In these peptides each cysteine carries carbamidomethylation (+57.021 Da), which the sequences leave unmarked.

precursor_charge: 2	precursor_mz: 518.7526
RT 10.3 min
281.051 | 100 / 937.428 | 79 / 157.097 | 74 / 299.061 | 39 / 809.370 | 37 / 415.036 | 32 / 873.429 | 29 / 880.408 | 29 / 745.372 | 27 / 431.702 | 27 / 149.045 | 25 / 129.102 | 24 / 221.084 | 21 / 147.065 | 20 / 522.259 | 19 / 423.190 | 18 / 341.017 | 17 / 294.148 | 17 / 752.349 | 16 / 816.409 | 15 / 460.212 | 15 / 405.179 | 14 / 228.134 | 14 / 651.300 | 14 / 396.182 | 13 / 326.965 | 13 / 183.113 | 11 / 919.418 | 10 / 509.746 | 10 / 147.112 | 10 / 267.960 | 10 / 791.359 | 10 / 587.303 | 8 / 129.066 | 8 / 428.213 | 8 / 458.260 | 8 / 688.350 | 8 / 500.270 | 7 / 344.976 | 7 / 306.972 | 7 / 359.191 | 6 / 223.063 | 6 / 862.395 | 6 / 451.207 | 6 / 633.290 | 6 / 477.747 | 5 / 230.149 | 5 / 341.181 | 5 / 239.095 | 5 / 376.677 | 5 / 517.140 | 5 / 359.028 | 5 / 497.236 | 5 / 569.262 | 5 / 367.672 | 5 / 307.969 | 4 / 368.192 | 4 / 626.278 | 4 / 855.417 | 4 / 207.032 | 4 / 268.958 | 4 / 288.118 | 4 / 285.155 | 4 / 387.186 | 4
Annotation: 147.112 y1+ +K, 294.148 y2+ +M[Oxidation], 423.190 y3+ +E, 522.259 y4+ +V, 651.300 y5+ +E, 752.349 y6+ +T, 376.677 y6++, 809.370 y7+ +G, 880.408 y8+ +A, 937.428 y9+ +G, 157.097 b2+ +VG, 228.134 b3+ +A, 285.155 b4+ +G, 230.149 y2-CH4SO+, 359.191 y3-CH4SO+, 405.179 y3-H2O+, 458.260 y4-CH4SO+, 587.303 y5-CH4SO+, 633.290 y5-H2O+, 688.350 y6-CH4SO+, 367.672 y6-H2O++, 745.372 y7-CH4SO+, 791.359 y7-H2O+, 396.182 y7-H2O++, 816.409 y8-CH4SO+, 862.395 y8-H2O+, 431.702 y8-H2O++, 873.429 y9-CH4SO+, 919.418 y9-H2O+, 460.212 y9-H2O++, 368.192 b5-H2O+, 497.236 b6-H2O+, 129.102 a2+, 509.746 prec-H2O++, 129.066 GA internal, 288.118 GTE internal, 387.186 GTEV internal
Hits:
1. VGAGTEVEM[Oxidation]K: 99%
Mods: oxidation on M9
Formula: C42H73N11O17S
Calculated monoisotopic mass: 1035.4907 Da
Mass error: -0.0 ppm
Explained intensity: 62%
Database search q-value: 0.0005
Residues the ladder does not order: none

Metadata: Sample details: material: biological traces on historical clothing; extract: SDS-PAGE single band, trypsin digest. enzyme=trypsin. The instrument in this experiment was Orbitrap Astral.